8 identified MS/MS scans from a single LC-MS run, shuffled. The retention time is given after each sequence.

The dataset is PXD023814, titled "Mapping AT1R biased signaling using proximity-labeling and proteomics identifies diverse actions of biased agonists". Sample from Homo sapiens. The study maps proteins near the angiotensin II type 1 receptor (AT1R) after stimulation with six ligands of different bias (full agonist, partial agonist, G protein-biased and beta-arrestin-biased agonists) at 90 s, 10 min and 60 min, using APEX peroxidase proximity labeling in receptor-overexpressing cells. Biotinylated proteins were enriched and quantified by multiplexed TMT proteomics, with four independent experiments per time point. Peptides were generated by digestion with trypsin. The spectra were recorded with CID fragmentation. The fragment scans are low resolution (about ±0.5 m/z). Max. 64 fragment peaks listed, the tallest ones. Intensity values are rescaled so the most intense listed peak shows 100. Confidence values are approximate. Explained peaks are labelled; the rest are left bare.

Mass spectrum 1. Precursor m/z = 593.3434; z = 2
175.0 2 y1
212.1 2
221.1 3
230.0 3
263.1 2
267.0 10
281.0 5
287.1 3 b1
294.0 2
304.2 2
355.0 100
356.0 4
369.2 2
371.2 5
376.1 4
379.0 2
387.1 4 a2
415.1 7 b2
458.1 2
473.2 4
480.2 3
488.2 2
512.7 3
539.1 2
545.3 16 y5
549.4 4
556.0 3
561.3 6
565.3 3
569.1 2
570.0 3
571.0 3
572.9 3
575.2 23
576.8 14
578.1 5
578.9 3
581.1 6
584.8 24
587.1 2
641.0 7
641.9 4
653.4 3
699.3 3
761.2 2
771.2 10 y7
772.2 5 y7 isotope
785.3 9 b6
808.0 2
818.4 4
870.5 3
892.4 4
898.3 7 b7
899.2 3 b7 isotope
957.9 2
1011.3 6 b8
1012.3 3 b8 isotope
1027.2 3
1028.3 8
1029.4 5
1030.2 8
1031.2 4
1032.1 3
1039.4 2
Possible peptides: {"(+229.16)-GQPESGILR": "99%"}
Recorded at 19.7 min

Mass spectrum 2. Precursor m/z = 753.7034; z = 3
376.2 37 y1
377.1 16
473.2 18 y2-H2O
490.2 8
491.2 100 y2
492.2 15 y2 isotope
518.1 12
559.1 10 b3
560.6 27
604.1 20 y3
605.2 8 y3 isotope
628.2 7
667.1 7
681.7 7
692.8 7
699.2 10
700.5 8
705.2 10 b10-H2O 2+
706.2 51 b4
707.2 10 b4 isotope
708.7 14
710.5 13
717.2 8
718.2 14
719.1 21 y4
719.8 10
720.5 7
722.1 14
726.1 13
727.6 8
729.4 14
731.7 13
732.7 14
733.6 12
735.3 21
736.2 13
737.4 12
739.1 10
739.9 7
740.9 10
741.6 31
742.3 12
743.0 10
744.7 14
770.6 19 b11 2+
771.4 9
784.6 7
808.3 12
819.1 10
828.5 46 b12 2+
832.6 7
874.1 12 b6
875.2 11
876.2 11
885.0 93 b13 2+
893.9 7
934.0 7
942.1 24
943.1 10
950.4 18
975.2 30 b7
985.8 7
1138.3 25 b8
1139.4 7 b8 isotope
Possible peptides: {"(+229.16)-DDVM(+15.99)PATYC(+57.02)EIDLDK(+229.16)": "99%"}
Recorded at 77.1 min

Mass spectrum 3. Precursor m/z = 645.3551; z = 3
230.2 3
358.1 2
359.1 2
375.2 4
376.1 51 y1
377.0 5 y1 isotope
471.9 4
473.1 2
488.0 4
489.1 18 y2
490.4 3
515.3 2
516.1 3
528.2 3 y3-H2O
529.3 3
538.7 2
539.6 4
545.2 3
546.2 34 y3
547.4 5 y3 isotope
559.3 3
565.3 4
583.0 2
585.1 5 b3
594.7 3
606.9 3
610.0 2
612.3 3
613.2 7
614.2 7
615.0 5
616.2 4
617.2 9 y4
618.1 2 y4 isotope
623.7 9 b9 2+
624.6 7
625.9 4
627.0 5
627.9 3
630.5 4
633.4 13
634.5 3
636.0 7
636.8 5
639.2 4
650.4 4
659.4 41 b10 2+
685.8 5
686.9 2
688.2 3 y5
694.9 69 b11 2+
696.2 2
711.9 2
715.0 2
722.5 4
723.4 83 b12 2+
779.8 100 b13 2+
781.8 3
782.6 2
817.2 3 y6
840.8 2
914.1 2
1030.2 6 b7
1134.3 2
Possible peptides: {"(+229.16)-ELLSNDESEAAGLK(+229.16)": "99%"}
Recorded at 63.1 min

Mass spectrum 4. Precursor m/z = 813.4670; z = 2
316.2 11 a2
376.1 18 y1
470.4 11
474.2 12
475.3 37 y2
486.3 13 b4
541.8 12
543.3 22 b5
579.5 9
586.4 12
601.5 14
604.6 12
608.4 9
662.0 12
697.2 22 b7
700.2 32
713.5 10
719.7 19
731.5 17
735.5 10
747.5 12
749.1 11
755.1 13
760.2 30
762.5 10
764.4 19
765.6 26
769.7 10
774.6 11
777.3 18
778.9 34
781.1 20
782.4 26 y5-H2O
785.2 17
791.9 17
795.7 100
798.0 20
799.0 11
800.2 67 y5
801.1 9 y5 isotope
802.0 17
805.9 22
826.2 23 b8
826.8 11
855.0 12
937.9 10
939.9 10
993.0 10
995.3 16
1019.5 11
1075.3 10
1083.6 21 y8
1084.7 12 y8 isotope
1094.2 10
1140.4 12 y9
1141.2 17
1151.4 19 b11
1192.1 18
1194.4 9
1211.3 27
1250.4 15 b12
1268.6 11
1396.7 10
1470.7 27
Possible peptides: {"(+229.16)-GGAAGPGEPVEVK(+229.16)": "99%"}
Recorded at 29.3 min

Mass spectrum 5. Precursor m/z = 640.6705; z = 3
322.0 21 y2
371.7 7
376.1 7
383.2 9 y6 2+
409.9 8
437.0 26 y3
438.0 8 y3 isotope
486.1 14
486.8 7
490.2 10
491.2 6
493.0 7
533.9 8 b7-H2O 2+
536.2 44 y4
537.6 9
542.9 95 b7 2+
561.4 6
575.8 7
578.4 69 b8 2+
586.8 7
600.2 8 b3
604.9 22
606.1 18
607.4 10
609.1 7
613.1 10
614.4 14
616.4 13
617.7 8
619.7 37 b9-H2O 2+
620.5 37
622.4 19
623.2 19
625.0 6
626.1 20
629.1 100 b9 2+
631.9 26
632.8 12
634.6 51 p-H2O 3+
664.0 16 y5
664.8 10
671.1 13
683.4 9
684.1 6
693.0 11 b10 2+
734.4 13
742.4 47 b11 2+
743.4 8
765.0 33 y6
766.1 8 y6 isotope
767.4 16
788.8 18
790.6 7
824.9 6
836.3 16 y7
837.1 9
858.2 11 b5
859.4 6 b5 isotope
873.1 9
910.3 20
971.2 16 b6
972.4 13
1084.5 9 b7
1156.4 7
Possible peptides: {"(+229.16)-LQEEELLATQVDM(+15.99)R": "99%"}
Recorded at 71.9 min

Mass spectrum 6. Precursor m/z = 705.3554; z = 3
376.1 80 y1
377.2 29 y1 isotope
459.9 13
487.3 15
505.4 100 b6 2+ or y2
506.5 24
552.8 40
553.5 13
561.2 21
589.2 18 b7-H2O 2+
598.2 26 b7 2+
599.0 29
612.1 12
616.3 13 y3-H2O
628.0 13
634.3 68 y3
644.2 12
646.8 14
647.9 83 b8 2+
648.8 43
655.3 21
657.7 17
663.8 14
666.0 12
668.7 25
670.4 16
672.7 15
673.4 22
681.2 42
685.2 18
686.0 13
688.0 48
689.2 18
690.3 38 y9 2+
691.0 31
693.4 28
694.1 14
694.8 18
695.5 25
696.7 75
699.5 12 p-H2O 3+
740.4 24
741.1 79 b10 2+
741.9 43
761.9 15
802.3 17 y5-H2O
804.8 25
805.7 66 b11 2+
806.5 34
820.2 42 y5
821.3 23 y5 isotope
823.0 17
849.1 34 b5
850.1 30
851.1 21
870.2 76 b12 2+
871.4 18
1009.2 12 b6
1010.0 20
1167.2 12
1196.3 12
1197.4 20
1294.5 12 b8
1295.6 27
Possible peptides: {"(+229.16)-EYVDIC(+57.02)WVDAEEK(+229.16)": "99%"}
Recorded at 96.1 min

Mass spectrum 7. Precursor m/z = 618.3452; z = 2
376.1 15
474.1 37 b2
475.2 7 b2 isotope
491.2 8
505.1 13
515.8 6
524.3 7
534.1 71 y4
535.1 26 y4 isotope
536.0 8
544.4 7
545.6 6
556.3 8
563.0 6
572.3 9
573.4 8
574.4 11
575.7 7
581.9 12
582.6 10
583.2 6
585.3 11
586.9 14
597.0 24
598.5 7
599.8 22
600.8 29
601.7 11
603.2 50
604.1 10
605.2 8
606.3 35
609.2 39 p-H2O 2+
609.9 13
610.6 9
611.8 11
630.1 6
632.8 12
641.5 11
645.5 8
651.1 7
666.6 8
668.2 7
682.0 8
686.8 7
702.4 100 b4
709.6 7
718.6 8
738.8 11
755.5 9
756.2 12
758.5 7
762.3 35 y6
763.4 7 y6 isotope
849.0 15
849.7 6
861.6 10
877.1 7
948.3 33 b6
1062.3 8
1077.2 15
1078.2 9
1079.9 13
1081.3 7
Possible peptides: {"(+229.16)-EDLDFVLR": "99%"}
Recorded at 81.4 min

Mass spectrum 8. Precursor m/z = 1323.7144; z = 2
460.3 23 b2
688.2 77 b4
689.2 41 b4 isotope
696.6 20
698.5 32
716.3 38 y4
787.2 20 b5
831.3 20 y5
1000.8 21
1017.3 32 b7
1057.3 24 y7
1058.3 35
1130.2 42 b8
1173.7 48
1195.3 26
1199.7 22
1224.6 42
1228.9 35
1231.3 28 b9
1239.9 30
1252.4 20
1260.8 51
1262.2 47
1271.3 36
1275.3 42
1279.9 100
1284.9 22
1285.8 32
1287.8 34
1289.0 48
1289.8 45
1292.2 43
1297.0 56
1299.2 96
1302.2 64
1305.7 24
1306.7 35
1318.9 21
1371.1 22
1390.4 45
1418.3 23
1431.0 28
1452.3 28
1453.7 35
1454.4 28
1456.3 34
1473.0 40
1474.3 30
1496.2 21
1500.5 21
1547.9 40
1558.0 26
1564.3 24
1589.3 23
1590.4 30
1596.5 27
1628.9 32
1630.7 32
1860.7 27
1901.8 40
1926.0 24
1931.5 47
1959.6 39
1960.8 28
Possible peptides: {"(+229.16)-DDLDVTELTNEDLLDQLVK(+229.16)": "99%"}
Recorded at 142.3 min